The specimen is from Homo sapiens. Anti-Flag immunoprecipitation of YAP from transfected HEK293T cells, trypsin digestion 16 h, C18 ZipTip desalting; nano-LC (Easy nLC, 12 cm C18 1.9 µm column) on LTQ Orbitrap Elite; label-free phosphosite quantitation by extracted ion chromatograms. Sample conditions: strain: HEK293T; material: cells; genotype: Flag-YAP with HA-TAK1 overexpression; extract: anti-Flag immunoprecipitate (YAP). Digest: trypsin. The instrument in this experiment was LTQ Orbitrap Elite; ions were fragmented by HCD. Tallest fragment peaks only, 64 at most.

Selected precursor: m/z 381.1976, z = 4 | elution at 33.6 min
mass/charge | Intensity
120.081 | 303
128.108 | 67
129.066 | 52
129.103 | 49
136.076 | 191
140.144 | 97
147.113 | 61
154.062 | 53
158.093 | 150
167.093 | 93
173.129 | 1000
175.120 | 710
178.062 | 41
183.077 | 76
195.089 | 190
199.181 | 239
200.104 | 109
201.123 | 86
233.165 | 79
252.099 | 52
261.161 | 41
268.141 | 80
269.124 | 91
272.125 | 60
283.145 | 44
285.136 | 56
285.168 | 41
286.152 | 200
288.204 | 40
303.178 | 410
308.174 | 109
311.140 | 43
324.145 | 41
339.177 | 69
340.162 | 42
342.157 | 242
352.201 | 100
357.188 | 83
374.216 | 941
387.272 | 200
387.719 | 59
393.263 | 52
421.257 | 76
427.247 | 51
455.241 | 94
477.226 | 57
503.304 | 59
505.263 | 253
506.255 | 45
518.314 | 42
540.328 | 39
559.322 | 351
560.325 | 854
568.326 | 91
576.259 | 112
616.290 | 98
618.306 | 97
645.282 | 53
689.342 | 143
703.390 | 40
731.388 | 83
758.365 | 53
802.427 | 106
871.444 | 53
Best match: IIGHFYASQMAQR [firm]
Calculated monoisotopic mass: 1520.7558 Da; Share of listed intensity explained: 51%; Cleavages seen: 7 of 12; From protein: Insulin-like growth factor 2 mRNA-binding protein 1 (IGF2BP1, Q9NZI8); Taxon: Homo sapiens; Residues whose order the peaks leave open: I1-H4, S8-M10
Fragment assignments: 120.081 immonium F; 136.076 immonium Y; 158.093 y1-NH3; 167.093 GH-CO internal; 175.120 y1; 195.089 GH internal; 199.181 a2; 200.104 AQ internal; 283.145 FY-CO internal; 285.136 HF internal; 285.168 y2-H2O; 286.152 y2-NH3; 303.178 y2; 308.174 IGH internal; 311.140 FY internal; 342.157 GHF internal; 357.188 y3-NH3; 374.216 y3; 393.263 a4; 421.257 b4; 455.241 IGHF internal; 540.328 a5; 568.326 b5; 616.290 y5-NH3; 703.390 a6; 731.388 b6; 802.427 b7; 871.444 b8-H2O